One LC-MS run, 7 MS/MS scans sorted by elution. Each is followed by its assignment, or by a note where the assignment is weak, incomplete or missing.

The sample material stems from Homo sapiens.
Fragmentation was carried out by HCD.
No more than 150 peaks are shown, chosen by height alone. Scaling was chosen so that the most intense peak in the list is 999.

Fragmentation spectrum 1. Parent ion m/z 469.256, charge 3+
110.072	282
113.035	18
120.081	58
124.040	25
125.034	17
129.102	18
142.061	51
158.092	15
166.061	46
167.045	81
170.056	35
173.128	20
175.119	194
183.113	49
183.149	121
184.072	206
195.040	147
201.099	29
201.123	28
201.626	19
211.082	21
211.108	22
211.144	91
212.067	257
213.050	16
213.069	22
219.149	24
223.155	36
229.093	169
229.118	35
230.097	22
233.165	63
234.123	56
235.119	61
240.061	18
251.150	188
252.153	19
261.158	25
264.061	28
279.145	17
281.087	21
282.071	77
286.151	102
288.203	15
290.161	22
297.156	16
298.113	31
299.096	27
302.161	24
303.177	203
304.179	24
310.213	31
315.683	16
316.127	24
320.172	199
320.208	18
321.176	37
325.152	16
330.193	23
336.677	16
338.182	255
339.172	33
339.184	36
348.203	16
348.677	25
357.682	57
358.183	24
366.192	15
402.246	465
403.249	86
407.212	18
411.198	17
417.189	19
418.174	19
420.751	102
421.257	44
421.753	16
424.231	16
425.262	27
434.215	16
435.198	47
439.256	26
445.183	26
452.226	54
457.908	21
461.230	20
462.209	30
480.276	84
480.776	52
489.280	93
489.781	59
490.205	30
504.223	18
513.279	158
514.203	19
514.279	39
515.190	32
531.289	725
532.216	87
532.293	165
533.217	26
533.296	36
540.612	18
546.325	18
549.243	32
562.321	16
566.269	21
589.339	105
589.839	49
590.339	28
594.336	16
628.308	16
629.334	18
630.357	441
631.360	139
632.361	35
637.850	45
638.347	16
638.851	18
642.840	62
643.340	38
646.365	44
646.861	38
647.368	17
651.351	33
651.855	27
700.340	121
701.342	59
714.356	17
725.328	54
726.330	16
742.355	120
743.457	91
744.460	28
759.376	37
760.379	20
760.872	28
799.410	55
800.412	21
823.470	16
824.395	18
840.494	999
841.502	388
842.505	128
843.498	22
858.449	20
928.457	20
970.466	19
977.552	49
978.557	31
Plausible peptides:
1) NNSIHPLVEVQR (very strong, 99%)
Explained peaks: y7 at 840.494; y4 at 531.289; y3 at 402.246; y5 at 630.357; y7 M+1 at 841.502; immonium H at 110.072; b2-NH3 at 212.067; int SIH at 338.182; y2 at 303.177; int SIH-H2O at 320.172; y1 at 175.119; int IH at 251.150; b2 at 229.093; y4 M+1 at 532.293; y4-H2O at 513.279; y5 M+1 at 631.360; y7 M+2 at 842.505; int PL-CO at 183.149; y10(2+) at 589.339; y2-NH3 at 286.151; y7(2+) at 420.751; y8(2+) at 489.280; int PL at 211.144; y3 M+1 at 403.249; y8-H2O(2+) at 480.276; int HP at 235.119; y8(2+) M+1 at 489.781; int NSIH at 452.226; y8-H2O(2+) M+1 at 480.776; int SI-H2O at 183.113; y8 at 977.552; y10(2+) M+1 at 589.839; y11-NH3(2+) at 637.850; y11(2+) at 646.365; y4-H2O M+1 at 514.279; y11(2+) M+1 at 646.861; b7-NH3 at 759.376; int SIH-H2O M+1 at 321.176; y4 M+2 at 533.296; int SIH M+1 at 339.184; int IH-CO at 223.155; int VE at 229.118; y5 M+2 at 632.361; b5-NH3 at 549.243; y8 M+1 at 978.557; int PLV at 310.213; b3-H2O at 298.113; a2 at 201.099; y10(2+) M+2 at 590.339; int SI at 201.123; b3-NH3 at 299.096; int PLVE at 439.256; b3 at 316.127; y2 M+1 at 304.179; int VE-H2O at 211.108; b2 M+1 at 230.097; b2-NH3 M+1 at 213.069; b5 at 566.269; b2-H2O at 211.082; int SI-CO at 173.128; b8-NH3 at 858.449; b7-NH3 M+1 at 760.379; int IH M+1 at 252.153; y11-NH3(2+) M+2 at 638.851; b4-H2O at 411.198; y11(2+) M+2 at 647.368; y11-NH3(2+) M+1 at 638.347; y7-NH3 at 823.470; int IHP at 348.203; y5(2+) at 315.683; y1-NH3 at 158.092

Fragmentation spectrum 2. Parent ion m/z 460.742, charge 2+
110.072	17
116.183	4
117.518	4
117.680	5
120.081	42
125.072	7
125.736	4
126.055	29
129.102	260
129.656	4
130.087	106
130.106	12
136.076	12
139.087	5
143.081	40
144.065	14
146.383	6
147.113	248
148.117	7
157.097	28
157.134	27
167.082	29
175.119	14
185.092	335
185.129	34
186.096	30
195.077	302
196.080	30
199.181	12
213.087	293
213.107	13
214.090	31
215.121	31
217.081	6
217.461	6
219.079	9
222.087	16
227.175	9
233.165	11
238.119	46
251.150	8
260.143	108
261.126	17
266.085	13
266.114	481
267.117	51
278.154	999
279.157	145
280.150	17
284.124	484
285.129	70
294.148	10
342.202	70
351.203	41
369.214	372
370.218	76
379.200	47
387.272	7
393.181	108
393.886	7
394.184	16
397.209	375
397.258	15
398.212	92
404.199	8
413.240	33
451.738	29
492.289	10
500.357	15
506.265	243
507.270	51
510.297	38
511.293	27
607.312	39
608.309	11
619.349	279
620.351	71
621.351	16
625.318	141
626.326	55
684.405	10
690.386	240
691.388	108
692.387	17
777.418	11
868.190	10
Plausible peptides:
1) [Acetyl]-TSAILDMK (very strong, 99%)
Explained peaks: y2 at 278.154; b3-H2O at 284.124; b4-H2O at 397.209; b2-H2O at 213.087; y5 at 619.349; y1-H2O at 129.102; y1 at 147.113; y4 at 506.265; y6 at 690.386; y2 M+1 at 279.157; b6-H2O at 625.318; y6 M+1 at 691.388; y2-H2O at 260.143; y3 at 393.181; y1-NH3 at 130.087; b4-H2O M+1 at 398.212; y5 M+1 at 620.351; int ILD at 342.202; b3-H2O M+1 at 285.129; b6-H2O M+1 at 626.326; y4 M+1 at 507.270; b5-H2O at 510.297; int AI at 185.129; int AILD at 413.240; b2-H2O M+1 at 214.090; precursor-H2O(2+) at 451.738; int AI-CO at 157.134; y2-NH3 at 261.126; y6 M+2 at 692.387; y5 M+2 at 621.351; y3 M+1 at 394.184; b1 at 144.065; y1-H2O M+1 at 130.106; int IL-CO at 199.181; y7 at 777.418; int IL at 227.175; y1 M+1 at 148.117

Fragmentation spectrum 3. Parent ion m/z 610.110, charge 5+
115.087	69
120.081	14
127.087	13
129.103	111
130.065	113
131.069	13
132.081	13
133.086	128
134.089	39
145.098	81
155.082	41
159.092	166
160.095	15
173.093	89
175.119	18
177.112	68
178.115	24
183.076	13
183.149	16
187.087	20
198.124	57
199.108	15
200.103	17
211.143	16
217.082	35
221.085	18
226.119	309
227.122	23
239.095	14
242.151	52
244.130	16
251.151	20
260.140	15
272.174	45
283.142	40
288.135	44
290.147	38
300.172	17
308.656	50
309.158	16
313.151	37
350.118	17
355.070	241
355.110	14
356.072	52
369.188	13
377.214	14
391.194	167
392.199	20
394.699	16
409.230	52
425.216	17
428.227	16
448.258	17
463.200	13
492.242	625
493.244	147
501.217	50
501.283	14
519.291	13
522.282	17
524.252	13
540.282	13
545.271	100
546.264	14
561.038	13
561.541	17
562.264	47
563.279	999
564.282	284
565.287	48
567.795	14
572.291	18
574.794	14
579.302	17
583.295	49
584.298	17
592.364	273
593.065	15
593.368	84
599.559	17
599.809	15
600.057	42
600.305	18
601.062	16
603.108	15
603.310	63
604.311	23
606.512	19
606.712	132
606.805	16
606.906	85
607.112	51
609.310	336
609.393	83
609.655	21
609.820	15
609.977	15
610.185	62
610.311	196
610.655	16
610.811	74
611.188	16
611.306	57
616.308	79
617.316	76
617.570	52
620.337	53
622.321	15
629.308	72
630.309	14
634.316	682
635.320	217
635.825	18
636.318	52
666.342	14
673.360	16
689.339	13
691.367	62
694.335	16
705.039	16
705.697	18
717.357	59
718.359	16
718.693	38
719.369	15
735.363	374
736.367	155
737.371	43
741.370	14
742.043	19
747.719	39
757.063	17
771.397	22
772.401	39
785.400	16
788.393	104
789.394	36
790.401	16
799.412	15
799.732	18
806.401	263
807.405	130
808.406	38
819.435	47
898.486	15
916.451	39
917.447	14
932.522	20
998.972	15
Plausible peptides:
1) PQSGMKPLTEGMRKNGTWLQATAATTRD (very strong, 99%)
Explained peaks: y5 at 563.279; y6 at 634.316; y4 at 492.242; y7 at 735.363; b2 at 226.119; y5 M+1 at 564.282; y8 at 806.401; y6 M+1 at 635.320; y3 at 391.194; immonium W at 159.092; y7 M+1 at 736.367; y4 M+1 at 493.244; precursor-NH3(5+) at 606.712; y8 M+1 at 807.405; y8-H2O at 788.393; int AT at 173.093; int AT-CO at 145.098; y6-H2O at 616.308; b6 at 629.308; y7-H2O at 717.357; a2 at 198.124; int LQ at 242.151; y6 M+2 at 636.318; y6-H2O(2+) at 308.656; b5 at 501.217; y5 M+2 at 565.287; int WL-CO at 272.174; int TW at 288.135; y7 M+2 at 737.371; int AT-H2O at 155.082; b20(3+) at 747.719; y9-H2O at 916.451; y8 M+2 at 808.406; y2 at 290.147; b3 at 313.151; y8-H2O M+1 at 789.394; b2 M+1 at 227.122; b14(2+) at 771.397; y3 M+1 at 392.199; precursor-H2O(5+) at 606.512; int QA at 200.103; int WL at 300.172; int ATA at 244.130; int PL-CO at 183.149; y7-H2O M+1 at 718.359; y6-H2O(2+) M+1 at 309.158; y8-H2O(2+) at 394.699; y8-H2O M+2 at 790.401; int WLQ at 428.227; int PL at 211.143; int TW-CO at 260.140; immonium W M+1 at 160.095; y7-H2O M+2 at 719.369; y9-H2O M+1 at 917.447; b6 M+1 at 630.309

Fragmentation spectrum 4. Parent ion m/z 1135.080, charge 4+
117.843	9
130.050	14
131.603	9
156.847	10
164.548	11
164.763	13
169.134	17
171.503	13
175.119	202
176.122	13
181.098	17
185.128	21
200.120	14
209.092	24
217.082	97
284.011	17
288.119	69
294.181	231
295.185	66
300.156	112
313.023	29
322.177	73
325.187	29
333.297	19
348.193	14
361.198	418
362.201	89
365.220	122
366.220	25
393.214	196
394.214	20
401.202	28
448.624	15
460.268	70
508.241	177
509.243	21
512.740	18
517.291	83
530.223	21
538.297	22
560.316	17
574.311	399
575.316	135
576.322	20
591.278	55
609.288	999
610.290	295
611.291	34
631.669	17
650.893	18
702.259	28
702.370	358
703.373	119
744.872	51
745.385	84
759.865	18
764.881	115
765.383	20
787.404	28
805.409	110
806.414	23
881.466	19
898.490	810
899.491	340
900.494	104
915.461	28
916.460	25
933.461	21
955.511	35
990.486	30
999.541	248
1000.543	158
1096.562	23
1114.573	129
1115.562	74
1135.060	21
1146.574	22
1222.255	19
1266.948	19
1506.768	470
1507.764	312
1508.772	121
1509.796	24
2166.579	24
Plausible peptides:
1) PHREHILATGSYDEHILLWDTRNMKQPLADTPVQGGVWR (weak, 60%)
2) anything else (weak, 40%)
Explained peaks: y8 at 898.490; y14-NH3 at 1506.768; y2 at 361.198; y5 at 574.311; y6 at 702.370; y8 M+1 at 899.491; y14-NH3 M+1 at 1507.764; y9 at 999.541; y1 at 175.119; y9 M+1 at 1000.543; y5 M+1 at 575.316; y10 at 1114.573; y14-NH3 M+2 at 1508.772; y6 M+1 at 703.373; int LAD at 300.156; y8 M+2 at 900.494; int DT at 217.082; y2 M+1 at 362.201; y4 at 517.291; y3 at 460.268; int ADT at 288.119; int PVQ at 325.187; int LADT at 401.202; y10-H2O at 1096.562; int PVQGGV at 538.297; int LA at 185.128; y5 M+2 at 576.322; y8-NH3 at 881.466; y1 M+1 at 176.122

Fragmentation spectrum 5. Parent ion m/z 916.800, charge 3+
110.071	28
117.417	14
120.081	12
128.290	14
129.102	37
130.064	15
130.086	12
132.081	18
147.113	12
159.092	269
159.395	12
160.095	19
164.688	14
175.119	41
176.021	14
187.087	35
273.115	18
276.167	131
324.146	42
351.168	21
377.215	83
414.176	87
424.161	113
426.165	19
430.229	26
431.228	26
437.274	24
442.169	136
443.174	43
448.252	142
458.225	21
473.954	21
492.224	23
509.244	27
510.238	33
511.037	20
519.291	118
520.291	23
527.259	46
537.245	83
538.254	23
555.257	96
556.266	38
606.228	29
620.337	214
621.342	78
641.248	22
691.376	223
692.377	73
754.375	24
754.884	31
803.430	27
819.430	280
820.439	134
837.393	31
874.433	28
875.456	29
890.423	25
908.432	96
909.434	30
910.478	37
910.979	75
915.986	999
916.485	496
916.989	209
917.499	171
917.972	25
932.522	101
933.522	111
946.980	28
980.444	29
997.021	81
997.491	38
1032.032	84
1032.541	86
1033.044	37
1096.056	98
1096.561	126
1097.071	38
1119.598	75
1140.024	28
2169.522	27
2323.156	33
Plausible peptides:
1) [Acetyl]-SGMKPLTEGMRKNGTWLQATAATTR (strong, 90%)
Explained peaks: y8 at 819.430; immonium W at 159.092; y7 at 691.376; y6 at 620.337; y4 at 448.252; y8 M+1 at 820.439; y2 at 276.167; y5 at 519.291; y9 M+1 at 933.522; y9 at 932.522; y3 at 377.215; y6 M+1 at 621.342; y7 M+1 at 692.377; y1 at 175.119; y4-NH3 at 431.228; y5 M+1 at 520.291; immonium W M+1 at 160.095

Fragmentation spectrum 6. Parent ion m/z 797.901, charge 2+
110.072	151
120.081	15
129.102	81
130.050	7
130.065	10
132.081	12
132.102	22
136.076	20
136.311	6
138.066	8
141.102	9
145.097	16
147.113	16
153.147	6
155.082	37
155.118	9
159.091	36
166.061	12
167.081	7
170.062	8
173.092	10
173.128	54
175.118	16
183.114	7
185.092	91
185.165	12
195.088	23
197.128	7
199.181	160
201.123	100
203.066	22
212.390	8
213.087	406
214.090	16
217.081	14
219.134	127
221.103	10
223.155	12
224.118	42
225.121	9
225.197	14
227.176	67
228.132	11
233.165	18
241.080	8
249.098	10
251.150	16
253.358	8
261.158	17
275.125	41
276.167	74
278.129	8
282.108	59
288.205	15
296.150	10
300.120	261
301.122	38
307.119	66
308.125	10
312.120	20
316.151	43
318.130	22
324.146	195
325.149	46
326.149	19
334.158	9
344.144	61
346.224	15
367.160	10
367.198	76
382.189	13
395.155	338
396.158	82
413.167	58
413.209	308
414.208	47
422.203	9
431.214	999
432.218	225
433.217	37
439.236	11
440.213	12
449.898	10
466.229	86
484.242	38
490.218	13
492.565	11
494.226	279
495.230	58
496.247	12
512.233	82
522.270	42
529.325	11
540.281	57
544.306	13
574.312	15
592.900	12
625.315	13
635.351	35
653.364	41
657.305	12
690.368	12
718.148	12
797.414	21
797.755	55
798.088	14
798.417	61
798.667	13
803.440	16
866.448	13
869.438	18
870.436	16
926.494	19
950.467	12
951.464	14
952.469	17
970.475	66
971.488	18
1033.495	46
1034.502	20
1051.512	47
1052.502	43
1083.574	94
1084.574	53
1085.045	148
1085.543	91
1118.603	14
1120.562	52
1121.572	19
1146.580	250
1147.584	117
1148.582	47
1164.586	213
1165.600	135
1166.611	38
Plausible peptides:
1) [Gln->pyro-Glu]-QEATVLTSHTLPDSL (very strong, 99%)
Explained peaks: y4 at 431.214; a2 at 213.087; b4-H2O at 395.155; y4-H2O at 413.209; b5-H2O at 494.226; int PDS at 300.120; b11-H2O at 1146.580; y4 M+1 at 432.218; b11 at 1164.586; immonium H at 110.072; y2 at 219.134; b11-H2O M+1 at 1147.584; y2-H2O at 201.123; y10 at 1083.574; b5 at 512.233; b4-H2O M+1 at 396.158; y9 at 970.475; int PDS-H2O at 282.108; b5-H2O M+1 at 495.230; b4 at 413.167; y10 M+1 at 1084.574; b11-H2O M+2 at 1148.582; y4-H2O M+1 at 414.208; b10 at 1051.512; b10-H2O at 1033.495; y3-H2O at 316.151; int PDS M+1 at 301.122; a5 at 484.242; int AT-H2O at 155.082; y4 M+2 at 433.217; y1 at 132.102; int DS at 203.066; b10-H2O M+1 at 1034.502; b3 at 312.120; int TSH at 326.149; y8 at 869.438; y9-H2O at 952.469; y8 M+1 at 870.436; int AT-CO at 145.097; a2 M+1 at 214.090; b9 M+1 at 951.464; y5 at 544.306; b6 at 625.315; b9 at 950.467; int AT at 173.092; y3 at 334.158; b2 at 241.080

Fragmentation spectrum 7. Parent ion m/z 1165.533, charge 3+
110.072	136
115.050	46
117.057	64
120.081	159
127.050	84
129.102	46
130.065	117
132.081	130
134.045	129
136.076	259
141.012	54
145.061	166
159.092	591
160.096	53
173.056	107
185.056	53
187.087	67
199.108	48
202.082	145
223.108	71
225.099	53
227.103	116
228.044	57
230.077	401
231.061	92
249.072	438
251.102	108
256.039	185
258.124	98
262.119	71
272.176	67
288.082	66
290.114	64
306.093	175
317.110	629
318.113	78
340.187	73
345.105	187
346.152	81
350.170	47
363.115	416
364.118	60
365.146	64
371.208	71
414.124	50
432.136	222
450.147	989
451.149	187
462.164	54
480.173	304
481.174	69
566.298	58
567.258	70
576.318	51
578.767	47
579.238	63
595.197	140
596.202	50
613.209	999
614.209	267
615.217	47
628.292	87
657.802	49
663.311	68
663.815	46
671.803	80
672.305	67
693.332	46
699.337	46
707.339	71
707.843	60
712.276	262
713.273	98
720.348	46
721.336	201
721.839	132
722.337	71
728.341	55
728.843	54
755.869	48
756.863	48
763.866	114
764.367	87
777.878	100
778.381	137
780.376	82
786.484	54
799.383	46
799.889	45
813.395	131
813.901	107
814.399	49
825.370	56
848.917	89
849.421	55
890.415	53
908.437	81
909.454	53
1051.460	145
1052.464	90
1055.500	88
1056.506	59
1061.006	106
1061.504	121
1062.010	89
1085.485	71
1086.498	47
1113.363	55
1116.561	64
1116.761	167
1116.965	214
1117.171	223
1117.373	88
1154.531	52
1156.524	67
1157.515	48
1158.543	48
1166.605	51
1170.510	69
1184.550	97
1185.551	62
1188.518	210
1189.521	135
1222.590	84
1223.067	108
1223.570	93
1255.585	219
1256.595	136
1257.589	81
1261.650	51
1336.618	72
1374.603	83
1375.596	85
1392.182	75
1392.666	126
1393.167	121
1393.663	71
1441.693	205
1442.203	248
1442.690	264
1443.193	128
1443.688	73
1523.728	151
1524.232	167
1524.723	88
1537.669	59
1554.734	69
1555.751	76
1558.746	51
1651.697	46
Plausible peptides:
1) VASWQAHQFEAWIAAFNYWHPEIVYSGGDD (very strong, 99%)
Explained peaks: y6 at 613.209; y5 at 450.147; int SGGD at 317.110; immonium W at 159.092; y2 at 249.072; y4 at 363.115; int GGD at 230.077; y6 M+1 at 614.209; y7 at 712.276; immonium Y at 136.076; y5-H2O at 432.136; b11 at 1255.585; y11 at 1188.518; b12(2+) at 721.336; y4-H2O at 345.105; y5 M+1 at 451.149; y3 at 306.093; int SG at 145.061; immonium F at 120.081; int SGG at 202.082; y10 at 1051.460; y6-H2O at 595.197; b13(2+) M+1 at 778.381; b11 M+1 at 1256.595; immonium H at 110.072; y11 M+1 at 1189.521; b12(2+) M+1 at 721.839; b14(2+) at 813.395; y1 at 134.045; b18(2+) M+1 at 1061.504; int PE at 227.103; int YS at 251.102; b14(2+) M+1 at 813.901; int GD at 173.056; b18(2+) at 1061.006; b13(2+) at 777.878; int AW at 258.124; y7 M+1 at 713.273; b10 at 1184.550; y2-H2O at 231.061; y10 M+1 at 1052.464; b15(2+) at 848.917; b18(2+) M+2 at 1062.010; b9 at 1055.500; b11(2+) at 628.292; y12 M+1 at 1375.596; int SG-H2O at 127.050; b20(2+) at 1222.590; y12 at 1374.603; b7 at 780.376; b8 at 908.437; b11 M+2 at 1257.589; int SGGD M+1 at 318.113; b23(2+) at 1392.182; int PEI at 340.187; int AWI at 371.208; b12(2+) M+2 at 722.337; int YS-CO at 223.108; int FN at 262.119; y11-H2O at 1170.510; b13 at 1554.734; y3-H2O at 288.082; int YSGG at 365.146; b10 M+1 at 1185.551; y4 M+1 at 364.118; y13 at 1537.669; b9 M+1 at 1056.506; y8 at 825.370; b15(2+) M+1 at 849.421; b8-H2O at 890.415; immonium W M+1 at 160.096; y6-H2O M+1 at 596.202; b14(2+) M+2 at 814.399; int PE-CO at 199.108; int VYS at 350.170; y6 M+2 at 615.217; int GG at 115.050; y14 at 1651.697